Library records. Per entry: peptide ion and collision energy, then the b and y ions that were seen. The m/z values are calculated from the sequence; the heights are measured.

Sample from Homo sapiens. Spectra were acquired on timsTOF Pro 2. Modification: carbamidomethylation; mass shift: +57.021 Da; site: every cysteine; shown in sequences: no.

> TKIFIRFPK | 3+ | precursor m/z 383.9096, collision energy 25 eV
244.166 189 y2
330.713 503 y5++
380.247 590 b6++
391.234 795 y3
404.247 559 y6++
502.308 464 b8++
547.335 212 y4
660.419 401 y5
759.488 102 b6
807.488 999 y6
920.572 330 y7

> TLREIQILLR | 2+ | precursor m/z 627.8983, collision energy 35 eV
401.287 982 y3
642.430 448 y5
741.425 844 b6
755.514 999 y6
854.509 689 b7
884.556 362 y7
967.594 396 b8
1040.657 396 y8

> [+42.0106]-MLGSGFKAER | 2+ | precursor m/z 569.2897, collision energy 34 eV
287.142 443 b2
344.164 158 b3
375.199 691 y3
503.294 999 y4
650.362 376 y5
707.383 210 y6
794.416 83 y7
851.437 623 y8
964.521 75 y9

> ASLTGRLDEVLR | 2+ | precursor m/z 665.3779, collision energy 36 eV
373.208 234 b4
387.271 427 y3
516.314 81 y4
586.331 354 b6
631.341 89 y5
699.415 419 b7
744.425 951 y6
814.442 201 b8
900.526 201 y7
943.484 999 b9
1042.553 81 b10
1155.637 193 b11

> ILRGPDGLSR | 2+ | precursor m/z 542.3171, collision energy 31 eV
262.151 170 y2
383.277 215 b3
432.257 681 y4
440.298 637 b4
547.283 392 y5
644.336 355 y6
652.378 481 b6
701.358 999 y7
709.399 289 b7
822.483 511 b8
909.515 148 b9

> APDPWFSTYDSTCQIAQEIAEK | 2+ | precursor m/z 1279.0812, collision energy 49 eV
567.256 999 b5
714.325 97 b6
717.378 466 y6
788.415 252 y7
901.499 107 y8
1377.668 97 y12
1492.695 145 y13

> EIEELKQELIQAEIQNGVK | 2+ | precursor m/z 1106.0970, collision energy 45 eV
417.246 630 y4
501.219 169 b4
614.303 645 b5
658.388 338 y6
787.431 154 y7
858.468 476 y8
1099.611 353 y10
1112.583 307 b9
1225.667 999 b10
1469.796 476 y13
1597.891 384 y14

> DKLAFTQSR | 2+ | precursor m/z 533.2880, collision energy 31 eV
244.129 335 b2
262.151 250 y2
357.213 85 b3
390.210 119 y3
428.250 585 b4
491.257 545 y4
575.319 131 b5
638.326 562 y5
709.363 999 y6
804.425 57 b7
822.447 721 y7

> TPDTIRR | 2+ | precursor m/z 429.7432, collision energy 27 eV
314.135 270 b3
331.220 417 y2
415.182 123 b4
444.304 355 y3
545.352 999 y4
660.379 509 y5
684.367 613 b6
757.432 61 y6

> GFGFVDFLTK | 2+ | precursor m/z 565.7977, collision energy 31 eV
248.160 999 y2
262.119 295 b3
361.245 397 y3
508.313 795 y4
623.340 307 y5
722.408 659 y6
869.477 261 y7
926.498 726 y8

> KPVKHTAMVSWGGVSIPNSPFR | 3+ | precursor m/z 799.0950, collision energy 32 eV
322.187 59 y2
325.223 375 b3
359.188 511 y6++
415.730 422 y7++
419.240 65 y3
447.255 333 b8++
453.318 143 b4
496.789 999 b9++
506.272 482 y4
508.780 131 y9++
537.291 83 y10++
540.305 993 b10++
620.315 232 y5
633.345 380 b11++
658.841 59 y12++
661.856 541 b12++
690.366 274 b13++
691.425 244 b6
702.357 178 y13++
717.368 880 y6
739.900 529 b14++
783.417 529 b15++
830.452 297 y7
839.958 630 b16++
888.485 291 b17++
893.503 149 b8
917.484 547 y8
971.983 59 y18++
992.571 172 b9
1016.552 285 y9
1073.574 375 y10
1079.603 291 b10
1130.595 232 y11
1134.091 65 y21++
1316.675 137 y12
1322.704 59 b12
1403.707 59 y13